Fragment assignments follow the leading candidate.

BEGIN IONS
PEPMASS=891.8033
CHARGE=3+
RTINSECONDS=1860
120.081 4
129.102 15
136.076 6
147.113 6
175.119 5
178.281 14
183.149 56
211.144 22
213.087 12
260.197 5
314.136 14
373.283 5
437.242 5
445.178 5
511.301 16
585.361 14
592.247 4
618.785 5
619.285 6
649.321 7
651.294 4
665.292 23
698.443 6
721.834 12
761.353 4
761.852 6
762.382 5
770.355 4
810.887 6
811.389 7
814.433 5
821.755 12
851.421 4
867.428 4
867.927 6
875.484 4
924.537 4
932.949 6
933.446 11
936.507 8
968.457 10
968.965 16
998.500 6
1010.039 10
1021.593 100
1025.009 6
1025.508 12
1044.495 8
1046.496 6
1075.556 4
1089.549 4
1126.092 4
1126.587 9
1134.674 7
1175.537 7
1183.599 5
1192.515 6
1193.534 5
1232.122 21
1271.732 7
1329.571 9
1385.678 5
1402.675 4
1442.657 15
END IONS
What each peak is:
y9: 1021.593
a2: 183.149
b2: 211.144
y21^2: 1232.122
y9^2: 511.301
y1-18: 129.102
y5: 585.361
internal PDT: 314.136
y21^3: 821.755
internal PD: 213.087
y17^2: 1010.039
y19^2 iso1: 1126.587
y16^2: 936.507
internal PPELPD: 649.321
y10: 1134.674
y11: 1271.732
b13-17^2: 761.852
y1: 147.113
y6: 698.443
internal IPPE: 437.242
y20^2: 1183.599
y2: 260.197
y3: 373.283
internal PDTM: 445.178
b13^2: 770.355
y19^2: 1126.092
b13-18^2: 761.353
y8: 924.537
F immonium: 120.081
internal PDTMF: 592.247
y18^2: 1075.556
Plausible peptides: {"PLPDTMFC(cam)AQQIHIPPELPDILK": "high, 90%"}
Modified residues: carbamidomethylation on C8
Molecular formula: C122H193N29O34S2
Error: +6.5 ppm
Matched intensity: 61%
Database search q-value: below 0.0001
From protein: Ropporin-1-like protein (Ropn1l, Q9EQ00)
Position in protein: 2-24
Species: Mus musculus
Order not fixed by the main ion series: P1-L2, C8-I12, P16-E17, P19-D20

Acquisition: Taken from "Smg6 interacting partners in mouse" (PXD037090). In terms of species, the sample is from Mus musculus. Experimental condition: material: chromatoid body from testis; genotype: control (Smg6 floxed, Ngn3-Cre negative); extract: DDX4 immunoprecipitation (chromatoid body isolation). Digest: trypsin. Instrument: LTQ Orbitrap Elite, HCD.